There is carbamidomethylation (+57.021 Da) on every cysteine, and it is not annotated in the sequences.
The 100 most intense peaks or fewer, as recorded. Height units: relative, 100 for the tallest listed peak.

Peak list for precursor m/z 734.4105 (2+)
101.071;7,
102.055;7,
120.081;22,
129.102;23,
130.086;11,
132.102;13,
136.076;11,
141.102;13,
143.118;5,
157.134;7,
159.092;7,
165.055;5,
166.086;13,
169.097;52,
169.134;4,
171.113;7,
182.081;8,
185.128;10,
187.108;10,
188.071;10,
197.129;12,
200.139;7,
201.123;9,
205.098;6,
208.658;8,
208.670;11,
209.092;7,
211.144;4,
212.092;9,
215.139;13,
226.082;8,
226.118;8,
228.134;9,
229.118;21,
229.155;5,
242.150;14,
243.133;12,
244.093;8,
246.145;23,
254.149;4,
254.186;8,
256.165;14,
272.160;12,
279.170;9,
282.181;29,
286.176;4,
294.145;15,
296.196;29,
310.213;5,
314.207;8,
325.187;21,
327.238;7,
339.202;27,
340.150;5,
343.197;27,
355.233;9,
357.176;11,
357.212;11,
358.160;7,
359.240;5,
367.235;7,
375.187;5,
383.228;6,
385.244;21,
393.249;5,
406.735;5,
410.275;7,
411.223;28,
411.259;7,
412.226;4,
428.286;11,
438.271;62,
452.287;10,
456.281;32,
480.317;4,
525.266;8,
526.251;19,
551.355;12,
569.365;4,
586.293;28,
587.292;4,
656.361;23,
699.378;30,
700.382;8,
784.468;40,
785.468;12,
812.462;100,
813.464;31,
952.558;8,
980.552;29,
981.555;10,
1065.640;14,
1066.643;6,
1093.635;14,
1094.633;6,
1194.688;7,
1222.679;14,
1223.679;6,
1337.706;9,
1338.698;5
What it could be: {"RTVNDLIPAIENL": "99%"}
Modified residues: none; Chemical formula: C64H110N18O21; Mass error: -1.9 ppm; Share of listed intensity explained: 41%; Bonds covered: 7 of 12; Order not shown by the fragments: R1-D5, P8-A9
Peak assignments: imm. E 102.06; y(1)+ 132.10; y(2)-H2O+ 228.13; y(2)-NH3+ 229.12; y(2)+ 246.15; int. IPA 282.18; y(3)-H2O+ 357.18; y(3)-NH3+ 358.16; y(3)+ 375.19; b(7)++ 406.74; int. PAIE 411.22; int. PAIE M+1 412.23; int. PAIEN 525.27; b(5)+ 586.29; b(5)+ M+1 587.29; y(6)+ 656.36; b(6)+ 699.38; b(6)+ M+1 700.38; a(7)+ 784.47; a(7)+ M+1 785.47; b(7)+ 812.46; b(7)+ M+1 813.46; a(9)+ 952.56; b(9)+ 980.55; b(9)+ M+1 981.56; a(10)+ 1065.64; a(10)+ M+1 1066.64; b(10)+ 1093.64; b(10)+ M+1 1094.63; a(11)+ 1194.69; b(11)+ 1222.68; b(11)+ M+1 1223.68

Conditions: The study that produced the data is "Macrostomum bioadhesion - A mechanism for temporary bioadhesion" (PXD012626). Sample source (organism): Macrostomum lignano. Experimental condition: strain: DV1; material: adhesive footprints. The peptides come from proteins digested with chymotrypsin. Spectra from Q Exactive, fragmentation method HCD.